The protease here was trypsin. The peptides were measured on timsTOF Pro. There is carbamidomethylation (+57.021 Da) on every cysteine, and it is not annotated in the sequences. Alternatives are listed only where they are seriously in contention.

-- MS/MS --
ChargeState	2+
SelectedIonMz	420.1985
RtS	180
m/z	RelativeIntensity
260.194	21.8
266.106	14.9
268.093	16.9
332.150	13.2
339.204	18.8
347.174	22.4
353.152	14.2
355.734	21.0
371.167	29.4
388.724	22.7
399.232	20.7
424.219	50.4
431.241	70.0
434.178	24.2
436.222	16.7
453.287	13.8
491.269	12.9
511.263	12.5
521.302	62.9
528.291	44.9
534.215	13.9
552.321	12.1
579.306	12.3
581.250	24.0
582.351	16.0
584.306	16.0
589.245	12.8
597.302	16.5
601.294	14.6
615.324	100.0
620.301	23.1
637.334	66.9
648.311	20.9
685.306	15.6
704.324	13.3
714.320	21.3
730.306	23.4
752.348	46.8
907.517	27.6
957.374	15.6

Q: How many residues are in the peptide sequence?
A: 7 amino acid residues.

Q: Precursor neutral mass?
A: 838.382 Da, obtained as 2 × (m/z − 1.00728).

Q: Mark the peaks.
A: 424.219 = y3+, 620.301 = y5-NH3+, 637.334 = y5+, 752.348 = y6+

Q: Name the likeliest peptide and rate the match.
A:
1) SDNVYNK: probable, 95%

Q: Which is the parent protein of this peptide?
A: Phosphate transport regulator (SAMN05444388_105325, A0A1M7BC86), residues 161 to 167; the same sequence is also encoded elsewhere (other genes: 1).

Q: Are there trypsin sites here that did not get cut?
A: None were missed.

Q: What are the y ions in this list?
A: y3, y5 and y6.

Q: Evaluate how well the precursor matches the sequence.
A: By calculation the m/z is 420.1983, which means an error of +0.4 ppm.